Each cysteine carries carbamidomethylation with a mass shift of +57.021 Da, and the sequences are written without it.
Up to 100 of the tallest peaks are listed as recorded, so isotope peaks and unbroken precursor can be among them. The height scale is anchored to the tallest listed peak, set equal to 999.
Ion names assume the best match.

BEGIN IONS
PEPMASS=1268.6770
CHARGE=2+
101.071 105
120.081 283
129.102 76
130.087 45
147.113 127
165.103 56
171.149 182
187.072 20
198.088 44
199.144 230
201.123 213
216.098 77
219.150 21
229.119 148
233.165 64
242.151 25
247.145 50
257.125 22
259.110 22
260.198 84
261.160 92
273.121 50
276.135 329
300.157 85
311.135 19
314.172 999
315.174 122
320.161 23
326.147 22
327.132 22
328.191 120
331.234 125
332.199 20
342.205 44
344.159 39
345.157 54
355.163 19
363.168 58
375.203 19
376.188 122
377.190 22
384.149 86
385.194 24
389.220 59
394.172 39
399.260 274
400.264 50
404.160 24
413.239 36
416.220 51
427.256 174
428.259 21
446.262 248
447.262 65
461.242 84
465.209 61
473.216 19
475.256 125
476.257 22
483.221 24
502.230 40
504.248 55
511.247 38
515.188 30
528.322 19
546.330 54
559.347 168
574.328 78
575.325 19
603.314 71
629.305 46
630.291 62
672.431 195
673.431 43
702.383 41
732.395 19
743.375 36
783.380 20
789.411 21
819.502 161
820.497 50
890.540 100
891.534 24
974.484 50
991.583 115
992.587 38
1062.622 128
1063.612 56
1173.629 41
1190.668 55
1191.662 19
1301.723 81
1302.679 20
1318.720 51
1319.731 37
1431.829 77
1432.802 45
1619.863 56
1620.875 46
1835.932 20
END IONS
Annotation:
314.172  b3
276.135  int(FQ)
120.081  Imm-F
399.260  a4
446.262  y4
199.144  b2
201.123  int(DI-CO)
672.431  y6
171.149  a2
427.256  b4
559.347  y5
819.502  y7
229.119  int(DI)
1062.622  y10
147.113  y1
475.256  int(VDIF)
331.234  y3
376.188  int(DIF)
315.174  b3 13C
991.583  y9
101.071  Imm-Q
890.540  y8
261.160  int(IF)
300.157  int(LDA)
260.198  y2
1301.723  y12-NH3
574.328  b5
216.098  int(QS)
1431.829  y13
129.102  y1-H2O
447.262  y4 13C
233.165  int(IF-CO)
389.220  int(IFQ)
363.168  int(FQS)
1619.863  y15
504.248  int(DIFQ)
1190.668  y11
546.330  a5
345.157  int(FQS-H2O)
273.121  int(SQG)
400.264  a4 13C
974.484  b9
1620.875  y15 13C
130.087  y1-NH3
342.205  int(LLD)
198.088  int(QS-H2O)
673.431  y6 13C
702.383  b6
344.159  int(QSQ)
992.587  y9 13C
413.239  int(LLDA)
242.151  int(IQ)
404.160  int(SQGM)
320.161  int(TAF)
476.257  int(VDIF) 13C
377.190  int(DIF) 13C
326.147  int(QSQ-H2O)
257.125  int(QQ)
428.259  b4 13C
789.411  b7
187.072  int(DA)
332.199  int(AFL)
1191.662  y11 13C
Best hit: VVDIFQSQGMIQQATAFLLDALK
Certainty: 0.99
Mods: none
Elemental formula: C115H186N28O34S
Error: -0.5 ppm
Matched intensity: 82%
Bond coverage: 20 of 22
Source protein: Clathrin heavy chain (NCU02510, Q7SHV2)
Protein positions: 553-575
Organism: Neurospora crassa
Observed mass: 2535.339 Da
Residues the ladder does not order: I11-Q12

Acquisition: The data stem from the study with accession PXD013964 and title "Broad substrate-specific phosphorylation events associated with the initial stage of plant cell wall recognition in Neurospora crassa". The sample was taken from Neurospora crassa. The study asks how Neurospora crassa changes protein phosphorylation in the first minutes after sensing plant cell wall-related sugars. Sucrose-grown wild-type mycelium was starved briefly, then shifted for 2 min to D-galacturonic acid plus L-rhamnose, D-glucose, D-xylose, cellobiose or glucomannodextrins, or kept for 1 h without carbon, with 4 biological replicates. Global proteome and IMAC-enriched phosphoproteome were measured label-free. Sample details: strain: FGSC 2489; genotype: wild type; medium: Vogel's salts, pre-grown on 2% sucrose; treatment: D-galacturonic acid + L-rhamnose; dose: 1 mM each; time: 2 minute. Digested with trypsin. The mass spectrometer was Q Exactive.